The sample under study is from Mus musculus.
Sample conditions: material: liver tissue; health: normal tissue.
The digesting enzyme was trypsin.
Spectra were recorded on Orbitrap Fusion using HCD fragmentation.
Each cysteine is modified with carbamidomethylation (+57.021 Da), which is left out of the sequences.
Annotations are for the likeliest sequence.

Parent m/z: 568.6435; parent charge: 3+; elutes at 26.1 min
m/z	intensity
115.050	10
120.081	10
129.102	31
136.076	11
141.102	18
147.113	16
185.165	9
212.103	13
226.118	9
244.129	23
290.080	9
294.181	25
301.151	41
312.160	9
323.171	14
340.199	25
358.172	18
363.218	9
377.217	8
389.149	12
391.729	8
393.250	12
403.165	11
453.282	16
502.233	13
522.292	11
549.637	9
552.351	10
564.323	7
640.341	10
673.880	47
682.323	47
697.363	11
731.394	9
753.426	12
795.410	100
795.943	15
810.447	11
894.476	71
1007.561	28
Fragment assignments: {"795.410": "y6", "894.476": "y7", "682.323": "y5", "673.880": "y11++", "129.102": "y1-H2O", "1007.561": "y8", "340.199": "int PNK", "294.181": "y2", "358.172": "b2", "147.113": "y1", "453.282": "int PNKL", "502.233": "int VLCE", "212.103": "int PN", "389.149": "int CEV", "393.250": "y3", "697.363": "b5", "403.165": "int LCE", "810.447": "b6", "522.292": "y4", "120.081": "immonium F", "552.351": "int PNKLV", "731.394": "y12++", "290.080": "int CE"}
Call: K(+114.04)DPNKLVLCEVFK (prob. 98%)
Modified residues: a diglycine remnant of ubiquitin on K1; Molecular formula: C76H126N20O22S; Calculated mass: 1702.9076 Da; Precursor error: +0.6 ppm; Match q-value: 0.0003; From protein: Glutamine synthetase (Glul, P15105); Precursor neutral mass: 1702.909 Da; Residues whose order the peaks leave open: P3-K5